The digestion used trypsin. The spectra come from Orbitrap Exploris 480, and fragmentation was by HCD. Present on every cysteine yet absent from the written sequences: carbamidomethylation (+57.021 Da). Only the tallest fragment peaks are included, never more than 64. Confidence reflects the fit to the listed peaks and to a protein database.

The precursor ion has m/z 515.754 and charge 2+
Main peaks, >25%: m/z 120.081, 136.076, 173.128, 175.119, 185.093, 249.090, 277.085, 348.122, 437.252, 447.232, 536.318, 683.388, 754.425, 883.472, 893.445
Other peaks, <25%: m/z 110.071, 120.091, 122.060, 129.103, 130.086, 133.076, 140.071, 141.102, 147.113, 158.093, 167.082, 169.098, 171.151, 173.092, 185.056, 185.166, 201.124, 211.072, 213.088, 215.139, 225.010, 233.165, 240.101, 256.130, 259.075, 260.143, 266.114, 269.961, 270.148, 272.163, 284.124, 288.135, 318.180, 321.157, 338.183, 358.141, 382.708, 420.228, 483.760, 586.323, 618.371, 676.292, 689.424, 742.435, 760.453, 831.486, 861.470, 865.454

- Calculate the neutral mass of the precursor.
  Taking the proton mass 1.00728 off the m/z and then multiplying by 2 gives 1029.493 Da.

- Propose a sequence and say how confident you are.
  M(+15.99)EAFVVYR 99%

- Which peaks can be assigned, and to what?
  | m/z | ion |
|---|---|
| 120.081 | imm(F) |
| 136.076 | imm(Y) |
| 158.093 | y1-NH3 |
| 175.119 | y1 |
| 213.088 | b2-CH4SO |
| 249.090 | a2 |
| 259.075 | b2-H2O |
| 277.085 | b2 |
| 284.124 | b3-CH4SO |
| 318.180 | int AFV |
| 321.157 | y2-NH3 |
| 338.183 | y2 |
| 348.122 | b3 |
| 420.228 | y3-NH3 |
| 437.252 | y3 |
| 483.760 | parent-CH4SO 2+ |
| 536.318 | y4 |
| 683.388 | y5 |
| 754.425 | y6 |
| 865.454 | y7-H2O |
| 883.472 | y7 |